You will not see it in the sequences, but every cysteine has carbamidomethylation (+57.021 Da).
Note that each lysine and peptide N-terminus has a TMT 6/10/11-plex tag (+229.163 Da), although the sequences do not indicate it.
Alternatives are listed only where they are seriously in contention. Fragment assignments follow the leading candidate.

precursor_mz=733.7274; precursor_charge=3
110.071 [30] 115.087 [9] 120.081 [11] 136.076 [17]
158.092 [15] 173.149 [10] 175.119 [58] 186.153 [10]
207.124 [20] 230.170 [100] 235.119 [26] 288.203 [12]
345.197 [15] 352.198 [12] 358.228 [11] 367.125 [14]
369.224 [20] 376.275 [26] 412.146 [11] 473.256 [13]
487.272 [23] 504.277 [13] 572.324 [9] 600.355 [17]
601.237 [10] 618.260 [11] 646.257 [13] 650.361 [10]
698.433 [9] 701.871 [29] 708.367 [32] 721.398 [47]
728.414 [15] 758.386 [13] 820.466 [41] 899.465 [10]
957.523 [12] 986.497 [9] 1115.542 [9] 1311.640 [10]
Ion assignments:
  230.17 intact tag
  175.12 y1
  487.27 b2
  369.22 y3
  600.36 b3
  728.41 b4
  158.09 y1-NH3
  352.20 y3-NH3
  358.23 b1
  1115.54 b7
  986.50 b6
Rank 1: QELQEEEEQTKPPR (99%)
Formula: C88[13C]8H157N23[15N]2O33; Calculated mass: 2198.1585 Da; Precursor error: +0.9 ppm; Bond coverage: 8 of 13; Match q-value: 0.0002; Observed mass: 2198.160 Da; Stretches of unproven order: E8-K11

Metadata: The sample comes from Homo sapiens. Conditions of this sample: strain: KKU-055; material: biliary tract cancer cells; extract: whole proteome. The digestion used trypsin. The experiment used Q Exactive as its mass spectrometer.